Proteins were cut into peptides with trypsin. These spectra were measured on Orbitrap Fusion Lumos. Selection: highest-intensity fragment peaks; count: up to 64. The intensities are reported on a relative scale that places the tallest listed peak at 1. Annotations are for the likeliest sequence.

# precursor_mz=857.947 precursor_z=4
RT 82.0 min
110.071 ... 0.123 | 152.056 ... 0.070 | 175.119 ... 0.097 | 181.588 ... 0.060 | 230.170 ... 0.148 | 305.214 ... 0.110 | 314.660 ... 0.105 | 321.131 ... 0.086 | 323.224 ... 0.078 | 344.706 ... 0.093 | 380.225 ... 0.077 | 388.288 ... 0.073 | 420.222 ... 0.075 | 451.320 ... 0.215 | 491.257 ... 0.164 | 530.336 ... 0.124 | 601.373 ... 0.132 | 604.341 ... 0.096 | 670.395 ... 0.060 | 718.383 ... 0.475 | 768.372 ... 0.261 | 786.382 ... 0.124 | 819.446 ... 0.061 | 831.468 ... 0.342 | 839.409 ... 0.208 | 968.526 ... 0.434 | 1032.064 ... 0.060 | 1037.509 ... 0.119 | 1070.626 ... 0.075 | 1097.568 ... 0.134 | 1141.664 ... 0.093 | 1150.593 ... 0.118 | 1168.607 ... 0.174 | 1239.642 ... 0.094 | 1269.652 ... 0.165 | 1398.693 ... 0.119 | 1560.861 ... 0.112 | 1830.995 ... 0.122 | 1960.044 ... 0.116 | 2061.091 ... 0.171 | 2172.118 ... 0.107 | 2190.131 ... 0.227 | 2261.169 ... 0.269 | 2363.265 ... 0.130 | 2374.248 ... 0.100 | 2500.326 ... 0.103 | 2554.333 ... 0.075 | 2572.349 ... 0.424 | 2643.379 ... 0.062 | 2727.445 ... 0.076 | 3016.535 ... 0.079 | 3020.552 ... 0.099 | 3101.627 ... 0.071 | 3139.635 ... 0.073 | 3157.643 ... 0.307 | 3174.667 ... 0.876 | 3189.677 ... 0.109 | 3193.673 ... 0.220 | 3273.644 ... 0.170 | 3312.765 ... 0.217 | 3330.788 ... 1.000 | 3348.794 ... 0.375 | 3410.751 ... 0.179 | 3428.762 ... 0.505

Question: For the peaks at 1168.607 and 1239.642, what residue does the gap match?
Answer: Gap of 71.035 observed, consistent with residue mass 71.037 for alanine (A).

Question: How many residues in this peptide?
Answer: 26 residues.

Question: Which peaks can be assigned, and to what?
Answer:
175.119 → y1
420.222 → y4
491.257 → y5
604.341 → y6
718.383 → y7
831.468 → y8
968.526 → y9
1097.568 → y10
1269.652 → y12
1398.693 → y13
1830.995 → y14
1960.044 → y15
2061.091 → y16
2190.131 → y17
2374.248 → y19
2572.349 → y21
2643.379 → y22
314.660 → b2^2+
786.382 → b4
1168.607 → b8
1239.642 → b9
2261.169 → b15
2172.118 → y17-H2O
2554.333 → y21-H2O
530.336 → b2-H3PO4
601.373 → b3-H3PO4
768.372 → b4-H2O
344.706 → b4-H3PO4^2+
839.409 → b5-H2O
380.225 → b5-H3PO4^2+
1037.509 → b7-H2O
1070.626 → b8-H3PO4
1150.593 → b8-H2O
1141.664 → b9-H3PO4
2363.265 → b17-H3PO4
2500.326 → b18-H3PO4
2727.445 → b20-H3PO4
3428.762 → p
110.071 → H immonium
305.214 → whole tag

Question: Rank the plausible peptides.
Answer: {"(+304.21)-RS(+79.97)ASAPTLAETEK(+304.21)ETAEHLNLAGTSR": "99%"}